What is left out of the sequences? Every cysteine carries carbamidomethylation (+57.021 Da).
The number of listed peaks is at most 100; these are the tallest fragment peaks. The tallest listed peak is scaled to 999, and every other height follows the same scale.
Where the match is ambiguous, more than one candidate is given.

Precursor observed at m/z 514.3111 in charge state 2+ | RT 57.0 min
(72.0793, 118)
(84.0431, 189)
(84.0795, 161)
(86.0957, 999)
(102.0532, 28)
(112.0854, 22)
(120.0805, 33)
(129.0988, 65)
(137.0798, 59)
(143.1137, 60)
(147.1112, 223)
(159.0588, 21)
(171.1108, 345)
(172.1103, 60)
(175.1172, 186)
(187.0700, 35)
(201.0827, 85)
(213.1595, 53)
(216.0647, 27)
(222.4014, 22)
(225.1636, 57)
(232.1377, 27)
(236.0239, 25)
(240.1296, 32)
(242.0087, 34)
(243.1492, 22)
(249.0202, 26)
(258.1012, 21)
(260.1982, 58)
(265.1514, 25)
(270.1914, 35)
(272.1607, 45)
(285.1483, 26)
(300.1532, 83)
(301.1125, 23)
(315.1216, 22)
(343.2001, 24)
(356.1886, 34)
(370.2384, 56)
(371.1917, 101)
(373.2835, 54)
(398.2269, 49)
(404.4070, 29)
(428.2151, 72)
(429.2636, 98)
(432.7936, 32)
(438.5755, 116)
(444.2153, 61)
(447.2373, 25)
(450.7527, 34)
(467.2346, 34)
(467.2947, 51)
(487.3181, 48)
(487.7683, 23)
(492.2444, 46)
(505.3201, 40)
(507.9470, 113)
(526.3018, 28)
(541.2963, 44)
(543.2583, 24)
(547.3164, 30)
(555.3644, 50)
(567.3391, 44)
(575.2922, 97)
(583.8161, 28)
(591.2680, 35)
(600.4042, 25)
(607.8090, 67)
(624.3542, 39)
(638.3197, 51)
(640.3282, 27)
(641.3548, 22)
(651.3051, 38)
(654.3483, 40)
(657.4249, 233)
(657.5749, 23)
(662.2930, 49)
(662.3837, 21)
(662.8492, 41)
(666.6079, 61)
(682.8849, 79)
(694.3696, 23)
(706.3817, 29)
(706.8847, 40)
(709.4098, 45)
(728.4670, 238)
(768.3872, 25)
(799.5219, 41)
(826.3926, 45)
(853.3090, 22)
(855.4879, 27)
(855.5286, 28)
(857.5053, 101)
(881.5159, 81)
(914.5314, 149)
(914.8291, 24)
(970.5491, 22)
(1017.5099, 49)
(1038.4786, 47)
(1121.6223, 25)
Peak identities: 147.1112: y1 +K; 260.1982: y2 +L; 373.2835: y3 +L; 487.3181: y4 +N; 600.4042: y5 +L; 657.4249: y6 +G; 728.4670: y7 +A; 857.5053: y8 +E; 429.2636: y8++; 914.5314: y9 +G; 171.1108: b2 +LG; 300.1532: b3 +E; 371.1917: b4 +A; 428.2151: b5 +G; 541.2963: b6 +L; 881.5159: b9 +NLL; 638.3197: b7-NH3; 272.1607: a3; 187.0700: int. GE; 84.0431: imm E-H2O; 84.0795: imm K-NH3; 86.0957: imm L/I; 102.0532: imm E
Leading candidate: LGEAGLNLLK
Confidence in the match: 99%
Modified residues: none
Monoisotopic mass: 1026.6073 Da
Mass error: +0.3 ppm
Explained intensity: 51%
Cleavages seen: 9 of 9
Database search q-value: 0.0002
Measured neutral mass: 1026.608 Da
Residues whose order the peaks leave open: none

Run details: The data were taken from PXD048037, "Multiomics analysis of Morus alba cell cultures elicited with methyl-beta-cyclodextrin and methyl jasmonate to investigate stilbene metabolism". The sample was sourced from Morus alba. Sample conditions: material: suspension culture cells; extract: total protein, phenol extraction, tryptic digest. The proteins were cleaved with trypsin. Peptides were fragmented with CID and the spectra were recorded on 6550 iFunnel Q-TOF LC/MS.